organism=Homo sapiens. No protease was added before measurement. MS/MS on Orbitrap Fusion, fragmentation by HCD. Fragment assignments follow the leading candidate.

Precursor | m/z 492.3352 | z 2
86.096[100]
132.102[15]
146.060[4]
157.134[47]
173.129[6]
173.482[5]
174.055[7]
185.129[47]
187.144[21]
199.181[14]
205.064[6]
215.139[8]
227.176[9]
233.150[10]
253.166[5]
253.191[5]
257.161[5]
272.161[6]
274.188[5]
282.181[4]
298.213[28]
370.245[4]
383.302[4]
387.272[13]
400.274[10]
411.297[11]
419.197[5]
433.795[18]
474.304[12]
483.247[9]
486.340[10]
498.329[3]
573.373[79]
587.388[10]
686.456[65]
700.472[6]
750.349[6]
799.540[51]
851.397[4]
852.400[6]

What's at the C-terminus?
Valine, symbol V.

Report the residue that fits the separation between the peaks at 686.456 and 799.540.
The interval measures 113.084 and matches leucine or isoleucine (L/I), residue mass 113.084.

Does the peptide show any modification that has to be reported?
No reportable modification.

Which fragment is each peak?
{"y2": 274.188, "y3": 387.272, "y4": 486.340, "y5": 573.373, "y6": 686.456, "y7": 799.540, "y7^2": 400.274, "b2": 185.129, "b3": 298.213, "b4": 411.297, "b5": 498.329, "b8^2": 433.795, "y2-NH3": 257.161, "y3-NH3": 370.245, "a2": 157.134, "a4": 383.302, "internal LL-CO": 199.181, "internal LL": 227.176, "L/I immonium": 86.096}

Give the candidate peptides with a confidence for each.
ALLLSVLRV - very strong, 99%

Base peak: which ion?
The peak at m/z 86.096 is L/I immonium: the immonium ion of leucine or isoleucine.

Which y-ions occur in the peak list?
y2, y3, y4, y5, y6 and y7.

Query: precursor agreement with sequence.
m/z calculated: 492.3342. Resulting error: +2.0 ppm.